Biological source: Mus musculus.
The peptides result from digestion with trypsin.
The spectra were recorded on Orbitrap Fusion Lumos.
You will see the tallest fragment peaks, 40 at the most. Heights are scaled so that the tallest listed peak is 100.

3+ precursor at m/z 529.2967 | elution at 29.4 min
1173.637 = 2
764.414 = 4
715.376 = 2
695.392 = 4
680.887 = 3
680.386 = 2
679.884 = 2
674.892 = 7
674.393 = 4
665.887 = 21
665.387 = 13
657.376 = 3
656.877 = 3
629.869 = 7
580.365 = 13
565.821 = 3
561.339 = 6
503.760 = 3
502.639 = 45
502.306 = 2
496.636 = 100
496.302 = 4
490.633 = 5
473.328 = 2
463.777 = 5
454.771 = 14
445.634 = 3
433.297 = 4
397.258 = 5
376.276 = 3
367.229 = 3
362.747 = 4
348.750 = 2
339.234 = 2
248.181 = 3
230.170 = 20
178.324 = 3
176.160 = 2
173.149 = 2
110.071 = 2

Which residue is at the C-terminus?
K (lysine).

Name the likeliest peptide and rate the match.
1. [TMT6plex]-HK[TMT6plex]S[Phospho]DFGK[TMT6plex], 99%

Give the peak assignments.
immonium H at 110.07; whole tag at 230.17; a(1) at 339.23; b(2)++ at 362.75; b(1) at 367.23; y(1) at 376.28; b(3)-H3PO4++ at 397.26; y(2) at 433.30; b(4)-H3PO4++ at 454.77; precursor-H3PO4+++ at 496.64; b(4)++ at 503.76; y(6)-H3PO4++ at 561.34; y(3) at 580.37; y(4) at 695.39; y(5)-H3PO4 at 764.41

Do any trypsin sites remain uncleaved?
Missed after K2; count 1.

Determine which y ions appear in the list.
y1, y2, y3 and y4.

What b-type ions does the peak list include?
b1, b2 and b4.